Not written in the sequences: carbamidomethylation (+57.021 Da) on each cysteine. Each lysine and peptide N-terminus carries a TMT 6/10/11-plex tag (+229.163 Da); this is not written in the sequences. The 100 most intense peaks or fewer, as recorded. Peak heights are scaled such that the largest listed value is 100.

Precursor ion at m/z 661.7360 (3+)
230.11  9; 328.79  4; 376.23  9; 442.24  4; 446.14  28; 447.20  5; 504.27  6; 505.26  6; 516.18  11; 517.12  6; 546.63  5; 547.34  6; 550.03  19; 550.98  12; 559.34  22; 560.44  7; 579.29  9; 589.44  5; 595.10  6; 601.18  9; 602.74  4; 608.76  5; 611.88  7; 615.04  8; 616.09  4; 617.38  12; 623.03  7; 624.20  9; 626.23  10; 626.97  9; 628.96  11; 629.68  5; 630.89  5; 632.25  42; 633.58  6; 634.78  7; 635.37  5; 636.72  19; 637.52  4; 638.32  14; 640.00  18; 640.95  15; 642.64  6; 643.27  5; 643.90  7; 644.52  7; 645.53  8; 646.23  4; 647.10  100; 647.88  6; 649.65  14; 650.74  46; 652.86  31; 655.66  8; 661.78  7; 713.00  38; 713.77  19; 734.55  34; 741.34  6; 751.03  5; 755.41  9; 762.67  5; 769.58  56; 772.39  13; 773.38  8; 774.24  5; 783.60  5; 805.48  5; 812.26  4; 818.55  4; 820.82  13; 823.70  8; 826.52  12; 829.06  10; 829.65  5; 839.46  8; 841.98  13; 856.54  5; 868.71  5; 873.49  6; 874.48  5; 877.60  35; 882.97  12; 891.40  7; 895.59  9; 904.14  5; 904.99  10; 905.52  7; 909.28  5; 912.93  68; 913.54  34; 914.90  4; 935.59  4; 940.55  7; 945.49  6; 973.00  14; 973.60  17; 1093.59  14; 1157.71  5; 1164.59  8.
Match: TDIPVAGGAVKPLMR
Confidence: confident, 99%
PTMs: only the fixed ones
Formula: C83[13C]8H157N21[15N]2O23S
Precursor error: +5.5 ppm
Matched intensity: 24%
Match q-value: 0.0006
Neutral mass: 1982.186 Da
Residues whose order the peaks leave open: T1-D2, P4-V5, A9-V10, P12-L13
Fragment annotation:
m/z 446.14: b2
m/z 447.20: b2 isotope
m/z 516.18: y4
m/z 559.34: b3
m/z 560.44: b3 isotope
m/z 579.29: y9^2+
m/z 615.04: y10^2+
m/z 638.32: b4-18
m/z 713.00: y12^2+
m/z 734.55: b11^2+
m/z 755.41: b5
m/z 769.58: y13^2+
m/z 826.52: b6
m/z 839.46: b13^2+
m/z 856.54: y5-17
m/z 873.49: y5
m/z 904.99: b14^2+
m/z 940.55: b8
m/z 1157.71: y9

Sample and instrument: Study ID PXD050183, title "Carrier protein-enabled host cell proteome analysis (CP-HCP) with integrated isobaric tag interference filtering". The sample was obtained from Escherichia coli. The protease here was trypsin. Data were collected with CID fragmentation on Orbitrap Fusion. Fragment masses are of low resolution, good to about 0.5 m/z.